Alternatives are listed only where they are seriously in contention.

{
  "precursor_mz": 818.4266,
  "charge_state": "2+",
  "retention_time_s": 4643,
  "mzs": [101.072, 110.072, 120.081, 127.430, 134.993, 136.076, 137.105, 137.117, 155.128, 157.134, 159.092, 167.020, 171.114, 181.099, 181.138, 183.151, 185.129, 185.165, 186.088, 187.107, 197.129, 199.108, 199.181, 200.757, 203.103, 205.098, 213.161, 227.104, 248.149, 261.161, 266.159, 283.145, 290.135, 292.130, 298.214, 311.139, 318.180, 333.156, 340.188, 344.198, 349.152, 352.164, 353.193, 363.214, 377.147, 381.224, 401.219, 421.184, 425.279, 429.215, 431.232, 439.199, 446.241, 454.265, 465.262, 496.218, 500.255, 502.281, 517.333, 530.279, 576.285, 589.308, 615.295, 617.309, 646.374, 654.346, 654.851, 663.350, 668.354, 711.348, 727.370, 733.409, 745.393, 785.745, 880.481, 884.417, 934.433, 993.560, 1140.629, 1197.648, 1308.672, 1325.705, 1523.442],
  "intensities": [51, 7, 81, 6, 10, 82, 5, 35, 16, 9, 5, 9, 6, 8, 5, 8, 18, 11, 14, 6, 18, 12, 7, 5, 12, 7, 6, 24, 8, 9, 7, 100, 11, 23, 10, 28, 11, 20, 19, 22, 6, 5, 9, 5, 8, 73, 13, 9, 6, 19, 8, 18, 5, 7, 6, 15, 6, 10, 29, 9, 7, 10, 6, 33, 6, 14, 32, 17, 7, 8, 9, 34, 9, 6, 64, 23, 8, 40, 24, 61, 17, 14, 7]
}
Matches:
1) FYQGFLFSEK(+8)PEK(+8) - 99%
Intensity explained: 69%
Bonds covered: 10 of 12
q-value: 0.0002
Protein's organism: Homo sapiens
Peak annotations: 155.128: y1; 381.224: y3; 517.333: y4; 646.374: y5; 733.409: y6; 880.481: y7; 993.560: y8; 1140.629: y9; 1197.648: y10; 1325.705: y11; 663.350: y11^2; 311.139: b2; 439.199: b3; 496.218: b4; 137.117: y1-H2O; 266.159: y2-H2O; 363.214: y3-H2O; 1308.672: y11-NH3; 654.346: y11-H2O^2; 654.851: y11-NH3^2; 421.184: b3-H2O; 283.145: a2; 186.088: QG internal; 199.108: PE-CO internal; 205.098: GF internal; 227.104: PE internal; 261.161: FL internal; 292.130: YQ internal; 318.180: GFL internal; 333.156: QGF internal; 349.152: YQG internal; 353.193: SEK(+8) internal; 446.241: QGFL internal; 101.072: Imm-Q; 120.081: Imm-F; 136.076: Imm-Y

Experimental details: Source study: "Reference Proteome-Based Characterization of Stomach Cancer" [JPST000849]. The sample was taken from Homo sapiens. Gastric cancer cell lysates mixed with a heavy SILAC-labelled reference proteome, digested, peptides fractionated, and fractions analysed by LC-MS/MS on a Q Exactive. The sample: strain: SNU-16; material: cells; health: stomach cancer; fraction: fraction 6. Enzyme: trypsin. Spectra were recorded on Q Exactive using HCD fragmentation.